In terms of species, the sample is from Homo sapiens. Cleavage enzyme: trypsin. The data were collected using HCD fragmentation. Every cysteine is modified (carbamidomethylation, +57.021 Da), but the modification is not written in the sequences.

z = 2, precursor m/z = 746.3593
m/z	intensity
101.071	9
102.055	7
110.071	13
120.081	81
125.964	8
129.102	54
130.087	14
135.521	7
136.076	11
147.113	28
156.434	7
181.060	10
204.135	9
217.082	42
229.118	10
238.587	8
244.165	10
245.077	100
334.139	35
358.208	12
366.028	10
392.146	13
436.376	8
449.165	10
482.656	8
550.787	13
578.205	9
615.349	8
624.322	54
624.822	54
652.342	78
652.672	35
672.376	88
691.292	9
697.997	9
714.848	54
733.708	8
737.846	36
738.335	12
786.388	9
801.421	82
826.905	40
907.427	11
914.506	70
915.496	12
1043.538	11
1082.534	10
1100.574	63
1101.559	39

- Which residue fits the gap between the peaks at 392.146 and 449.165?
  Taking the difference yields 57.019, in agreement with glycine (G), residue mass 57.021.

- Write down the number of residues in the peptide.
  13 residues long.

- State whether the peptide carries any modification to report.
  No, none to report.

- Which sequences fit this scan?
  DEFGELEGTRPNK, firm

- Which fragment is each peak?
  y1 (147.113) | y3 (358.208) | y6 (672.376) | y7 (801.421) | y8 (914.506) | y9 (1043.538) | y10 (1100.574) | y10^2+ (550.787) | y11^2+ (624.322) | b2 (245.077) | b3 (392.146) | b4 (449.165) | b5 (578.205) | b6 (691.292) | y1-H2O (129.102) | y1-NH3 (130.087) | a2 (217.082) | precursor-NH3^2+ (737.846) | EFG internal (334.139) | imm E (102.055) | imm F (120.081) | y11^2+ isotope (624.822)

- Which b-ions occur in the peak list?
  b2, b3, b4, b5 and b6.